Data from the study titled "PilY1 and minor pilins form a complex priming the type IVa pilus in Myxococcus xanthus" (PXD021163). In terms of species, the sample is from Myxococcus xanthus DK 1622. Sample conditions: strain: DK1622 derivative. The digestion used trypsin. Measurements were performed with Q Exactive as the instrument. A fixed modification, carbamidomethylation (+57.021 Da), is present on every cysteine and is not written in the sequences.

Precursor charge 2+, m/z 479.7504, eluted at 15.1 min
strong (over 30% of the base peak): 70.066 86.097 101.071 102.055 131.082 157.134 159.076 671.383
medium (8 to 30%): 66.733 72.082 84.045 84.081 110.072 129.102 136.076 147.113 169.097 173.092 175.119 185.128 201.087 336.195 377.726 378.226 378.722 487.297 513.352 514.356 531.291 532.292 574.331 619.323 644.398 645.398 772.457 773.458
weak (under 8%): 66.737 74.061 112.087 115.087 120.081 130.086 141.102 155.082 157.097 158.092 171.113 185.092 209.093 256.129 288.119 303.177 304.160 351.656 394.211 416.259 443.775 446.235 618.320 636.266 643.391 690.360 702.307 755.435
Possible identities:
1. SAEPSALQR - high
Modifications: none; Chemical formula: C39H67N13O15; Calculated monoisotopic mass: 957.4880 Da; Share of listed intensity explained: 61%; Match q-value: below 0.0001; Source protein: Polyketide synthase type I (MXAN_4526, Q1D3S9); Location: 7-15; Measured neutral mass: 957.486 Da
Ion assignments: 70.066 = imm(P); 84.045 = imm(E-H2O); 86.097 = imm(L/I); 101.071 = imm(Q); 102.055 = imm(E); 112.087 = imm(R-NH3); 131.082 = a_2; 157.097 = int PS-CO; 157.134 = int AL-CO; 158.092 = y_1-NH3; 159.076 = b_2; 173.092 = int AE-CO; 175.119 = y_1; 185.092 = int PS; 185.128 = int AL; 201.087 = int AE; 256.129 = int PSA; 288.119 = b_3; 303.177 = y_2; 336.195 = y_6++; 416.259 = y_3; 487.297 = y_4; 574.331 = y_5; 671.383 = y_6